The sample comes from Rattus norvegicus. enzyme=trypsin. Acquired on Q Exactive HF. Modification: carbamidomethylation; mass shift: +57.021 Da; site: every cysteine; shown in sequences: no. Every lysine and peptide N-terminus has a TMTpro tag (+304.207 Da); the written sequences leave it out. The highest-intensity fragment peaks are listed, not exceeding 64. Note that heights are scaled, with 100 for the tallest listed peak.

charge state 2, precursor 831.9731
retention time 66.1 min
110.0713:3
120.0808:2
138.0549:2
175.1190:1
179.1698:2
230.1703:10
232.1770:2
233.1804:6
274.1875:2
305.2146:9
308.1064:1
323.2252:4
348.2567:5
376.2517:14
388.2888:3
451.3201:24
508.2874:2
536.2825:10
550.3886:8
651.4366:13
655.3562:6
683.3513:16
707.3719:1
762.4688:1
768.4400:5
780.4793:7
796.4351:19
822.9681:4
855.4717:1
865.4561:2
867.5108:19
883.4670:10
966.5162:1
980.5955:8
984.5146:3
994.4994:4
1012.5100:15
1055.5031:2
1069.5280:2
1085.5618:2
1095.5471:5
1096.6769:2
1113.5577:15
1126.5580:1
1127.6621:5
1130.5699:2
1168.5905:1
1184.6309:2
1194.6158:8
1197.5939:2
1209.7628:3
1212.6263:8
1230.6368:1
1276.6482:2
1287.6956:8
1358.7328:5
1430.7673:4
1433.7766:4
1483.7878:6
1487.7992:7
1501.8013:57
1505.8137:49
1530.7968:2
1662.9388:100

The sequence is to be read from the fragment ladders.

The 2+ precursor at m/z 831.9731 corresponds to a neutral mass of 1661.932 Da.

The y series goes from the C-terminus, and its starting value is water plus a proton (19.018):
y1 451.3201: +432.3023 = K(+304.21)
y2 550.3886: +99.0685 = V
y3 651.4366: +101.0480 = T
y4 780.4793: +129.0427 = E
y5 867.5108: +87.0315 = S
y6 980.5955: +113.0847 = L/I
y7 1127.6621: +147.0666 = F
y8 1287.6956: +160.0335 = C(+57.02)
From the last y ion to the whole peptide (MH+): 375.24 = A with the terminal +304.21

b ions, from the N-terminus, starting at a proton (1.007):
b1 376.2517: +375.2444 = A with the terminal +304.21
b2 536.2825: +160.0308 = C(+57.02)
b3 683.3513: +147.0688 = F
b4 796.4351: +113.0838 = L/I
b5 883.4670: +87.0319 = S
b6 1012.5100: +129.0430 = E
b7 1113.5577: +101.0477 = T
b8 1212.6263: +99.0686 = V
MH+ less water exceeds the last b ion by 432.30, corresponding to K(+304.21)

The matched sequence, ACFLSETVK, has a theoretical mass of 1661.931 Da. These steps cannot tell L from I.

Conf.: almost certain
Fragment annotation:
- 120.08: imm(F)
- 305.21: whole tag
- 308.11: internal CF
- 348.26: a1
- 376.25: b1
- 451.32: y1
- 508.29: a2
- 536.28: b2
- 550.39: y2
- 651.44: y3
- 655.36: a3
- 683.35: b3
- 762.47: y4-H2O
- 768.44: a4
- 780.48: y4
- 796.44: b4
- 822.97: prec-H2O++
- 855.47: a5
- 865.46: b5-H2O
- 867.51: y5
- 883.47: b5
- 980.60: y6
- 984.51: a6
- 994.50: b6-H2O
- 1012.51: b6
- 1085.56: a7
- 1095.55: b7-H2O
- 1113.56: b7
- 1127.66: y7
- 1184.63: a8
- 1194.62: b8-H2O
- 1212.63: b8
- 1287.70: y8
- 1662.94: prec